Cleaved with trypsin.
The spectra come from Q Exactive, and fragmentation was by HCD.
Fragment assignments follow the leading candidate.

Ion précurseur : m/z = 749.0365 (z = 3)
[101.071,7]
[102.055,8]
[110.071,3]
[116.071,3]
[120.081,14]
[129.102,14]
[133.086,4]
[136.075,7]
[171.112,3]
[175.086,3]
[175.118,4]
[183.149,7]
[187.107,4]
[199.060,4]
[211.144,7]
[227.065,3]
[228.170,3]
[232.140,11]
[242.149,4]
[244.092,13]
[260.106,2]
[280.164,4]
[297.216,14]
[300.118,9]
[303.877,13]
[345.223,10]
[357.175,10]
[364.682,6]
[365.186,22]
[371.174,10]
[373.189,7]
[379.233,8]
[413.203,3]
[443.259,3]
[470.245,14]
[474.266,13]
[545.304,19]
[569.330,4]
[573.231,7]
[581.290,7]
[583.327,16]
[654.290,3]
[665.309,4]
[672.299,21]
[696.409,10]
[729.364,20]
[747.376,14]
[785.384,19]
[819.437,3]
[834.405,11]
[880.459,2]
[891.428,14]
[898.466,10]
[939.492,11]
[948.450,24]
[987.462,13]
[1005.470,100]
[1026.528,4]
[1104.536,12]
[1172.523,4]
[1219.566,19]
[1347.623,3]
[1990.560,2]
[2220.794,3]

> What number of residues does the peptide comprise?
Its length is 21 residues.

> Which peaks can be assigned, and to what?
  101.071 Q immonium
  102.055 E immonium
  171.112 LG internal
  175.118 y1
  183.149 PL-CO internal
  211.144 PL internal
  232.140 y2
  242.149 LQ internal
  244.092 QD internal
  260.106 C(+57.02)V internal
  300.118 b3
  345.223 y3
  357.175 LQD internal
  365.186 y6-H2O 2+
  371.174 PLC(+57.02) internal
  373.189 LC(+57.02)V internal
  413.203 b4
  470.245 PLC(+57.02)V internal
  474.266 y4
  545.304 y5
  573.231 b5
  583.327 PLC(+57.02)VL internal
  654.290 b6-H2O
  665.309 y13-H2O 2+
  672.299 b6
  696.409 PLC(+57.02)VLL internal
  729.364 y6-H2O
  747.376 y6
  785.384 b7
  834.405 y7
  880.459 b8-H2O
  891.428 y8
  898.466 b8
  948.450 y9
  987.462 y10-H2O
  1005.470 y10
  1026.528 b9
  1104.536 y11
  1219.566 y12
  1347.623 y13

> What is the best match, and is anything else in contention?
SDPLC(+57.02)VLLQDVGGGSW(+15.99)AELGR (90%)